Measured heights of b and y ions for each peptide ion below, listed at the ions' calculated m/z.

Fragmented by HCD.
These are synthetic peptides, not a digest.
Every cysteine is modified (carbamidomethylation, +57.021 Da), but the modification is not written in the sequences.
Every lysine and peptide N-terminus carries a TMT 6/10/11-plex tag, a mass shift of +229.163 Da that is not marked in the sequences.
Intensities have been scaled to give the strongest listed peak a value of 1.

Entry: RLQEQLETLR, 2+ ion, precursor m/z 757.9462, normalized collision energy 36
-----
175.119	1.000 (y1)
288.203	0.100 (y2)
386.271	0.250 (b1)
389.251	0.440 (y3)
442.761	0.140 (b5++)
499.303	0.090 (b6++)
518.293	0.050 (y4)
563.825	0.400 (b7++)
614.348	0.350 (b8++)
627.414	0.060 (b3)
631.377	0.060 (y5)
670.890	0.250 (b9++)
756.457	0.210 (b4)
759.436	0.230 (y6)
884.515	0.110 (b5)
888.479	0.080 (y7)
997.599	0.100 (b6)
1016.537	0.150 (y8)
1126.642	0.360 (b7)
1129.621	0.480 (y9)
1227.689	0.150 (b8)
1340.774	0.410 (b9)
-----

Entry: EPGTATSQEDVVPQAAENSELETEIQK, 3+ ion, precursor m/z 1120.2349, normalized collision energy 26
-----
359.213	0.233 (b1)
376.276	0.267 (y1)
504.334	0.333 (y2)
617.418	0.233 (y3)
685.372	0.167 (b5)
746.461	0.133 (y4)
786.419	0.200 (b6)
847.509	0.267 (y5)
873.452	0.133 (b7)
958.494	1.000 (y15++)
976.551	0.200 (y6)
1001.510	0.067 (b8)
1008.028	0.100 (y16++)
1089.635	0.167 (y7)
1130.553	0.067 (b9)
1218.678	0.033 (y8)
1245.580	0.167 (b10)
1305.710	0.067 (y9)
1344.648	0.200 (b11)
1419.753	0.067 (y10)
1443.716	0.800 (b12)
1619.833	0.033 (y12)
1915.981	0.067 (y15)
-----

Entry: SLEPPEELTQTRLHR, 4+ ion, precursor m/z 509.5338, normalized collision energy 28
-----
175.119	0.160 (y1)
312.178	0.010 (y2)
317.202	0.100 (b1)
405.738	0.010 (y6++)
425.262	0.020 (y3)
430.286	0.310 (b2)
456.262	0.080 (y7++)
460.585	0.180 (y11+++)
492.935	0.460 (y12+++)
512.804	0.150 (y8++)
559.329	1.000 (b3)
577.325	0.310 (y9++)
641.847	0.350 (y10++)
656.382	0.080 (b4)
690.373	0.940 (y11++)
738.900	0.140 (y12++)
882.477	0.020 (b6)
-----

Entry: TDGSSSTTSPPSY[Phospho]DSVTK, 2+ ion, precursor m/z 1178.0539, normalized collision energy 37
-----
331.218	0.170 (b1)
376.276	0.580 (y1)
446.245	1.000 (b2)
477.323	0.730 (y2)
503.266	0.130 (b3)
576.392	0.140 (y3)
590.298	0.210 (b4)
651.813	0.160 (y9++)
663.424	0.810 (y4)
677.330	0.250 (b5)
764.362	0.240 (b6)
778.451	0.180 (y5)
865.410	0.260 (b7)
966.458	0.380 (b8)
1021.480	0.050 (y6)
1053.490	0.670 (b9)
1108.512	0.100 (y7)
1150.542	0.030 (b10)
1205.565	0.240 (y8)
1302.618	0.710 (y9)
1334.627	0.030 (b12)
1389.650	0.120 (y10)
1490.698	0.060 (y11)
1692.684	0.050 (b14)
1909.863	0.030 (y16)
-----